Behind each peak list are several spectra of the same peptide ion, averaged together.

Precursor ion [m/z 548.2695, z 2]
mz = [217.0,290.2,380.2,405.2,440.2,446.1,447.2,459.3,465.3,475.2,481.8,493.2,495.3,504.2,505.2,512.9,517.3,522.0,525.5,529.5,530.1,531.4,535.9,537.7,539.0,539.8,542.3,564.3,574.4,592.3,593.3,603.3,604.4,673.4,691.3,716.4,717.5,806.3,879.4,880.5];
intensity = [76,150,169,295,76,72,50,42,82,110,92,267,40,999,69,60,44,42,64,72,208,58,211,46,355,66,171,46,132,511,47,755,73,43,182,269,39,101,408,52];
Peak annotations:
504.2	y4+
603.3	y5+
592.3	b5+
879.4	y7+
539.0	prec-H2O++
405.2	y3+
716.4	y6+
493.2	b4+
691.3	b6+
380.2	b3+
290.2	y2+
574.4	b5-H2O+
475.2	b4-H2O+
806.3	b7+
440.2	y7++
217.0	b2+
604.4	y5+ isotope
505.2	y4+ isotope
880.5	y7+ isotope
593.3	b5+ isotope
564.3	a5+
673.4	b6-H2O+
717.5	y6+ isotope
Rank 1: TDYLVVDDR
Match probability: 99%
Calculated monoisotopic mass: 1094.5244 Da
Share of listed intensity explained: 79%
Source protein: UDP-glucose:glycoprotein glucosyltransferase (gpt1, Q09140)
Location: 227-235
Taxon: Schizosaccharomyces pombe

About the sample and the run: Species sampled: Schizosaccharomyces pombe. Fragmentation | CID. Low-resolution MS/MS; allow 0.5 m/z on fragment masses.